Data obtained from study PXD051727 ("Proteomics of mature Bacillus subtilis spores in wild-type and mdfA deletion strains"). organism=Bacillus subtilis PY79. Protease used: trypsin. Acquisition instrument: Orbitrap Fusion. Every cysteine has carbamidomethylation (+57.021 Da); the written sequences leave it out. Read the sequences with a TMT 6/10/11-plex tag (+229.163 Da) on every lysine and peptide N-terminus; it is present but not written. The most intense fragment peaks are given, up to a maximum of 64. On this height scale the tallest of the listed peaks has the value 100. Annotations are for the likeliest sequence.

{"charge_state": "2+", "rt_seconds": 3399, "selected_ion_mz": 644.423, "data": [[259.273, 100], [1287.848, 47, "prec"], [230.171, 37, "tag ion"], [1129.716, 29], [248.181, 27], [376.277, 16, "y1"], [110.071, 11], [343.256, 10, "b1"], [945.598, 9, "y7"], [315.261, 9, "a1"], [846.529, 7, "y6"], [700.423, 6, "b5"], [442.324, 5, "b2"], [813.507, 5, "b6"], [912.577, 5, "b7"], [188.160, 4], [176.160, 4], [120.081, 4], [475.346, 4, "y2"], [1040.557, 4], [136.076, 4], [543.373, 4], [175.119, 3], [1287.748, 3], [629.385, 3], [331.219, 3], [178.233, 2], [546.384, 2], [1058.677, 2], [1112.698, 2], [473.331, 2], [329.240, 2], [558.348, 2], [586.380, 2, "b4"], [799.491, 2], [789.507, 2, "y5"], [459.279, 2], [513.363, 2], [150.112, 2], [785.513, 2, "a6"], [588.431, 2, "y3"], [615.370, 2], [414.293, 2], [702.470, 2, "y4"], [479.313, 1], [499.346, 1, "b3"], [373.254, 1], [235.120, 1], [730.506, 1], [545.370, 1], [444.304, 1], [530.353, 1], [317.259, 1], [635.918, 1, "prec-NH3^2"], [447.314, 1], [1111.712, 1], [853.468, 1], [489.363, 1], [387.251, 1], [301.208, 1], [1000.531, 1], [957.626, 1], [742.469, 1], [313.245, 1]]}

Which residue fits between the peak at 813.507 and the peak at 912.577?
The spacing of 99.070 matches valine (V), whose residue mass is 99.068.

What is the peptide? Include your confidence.
IVGSNLVK (99%)

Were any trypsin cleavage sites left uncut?
The peptide contains none.

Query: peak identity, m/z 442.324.
m/z 442.324, ion b2, the first 2 residues (IV), charge 1+.

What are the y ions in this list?
y1, y2, y3, y4, y5, y6 and y7.

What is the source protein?
Arginine biosynthesis bifunctional protein ArgJ (argJ, P36843), residues 305 to 312.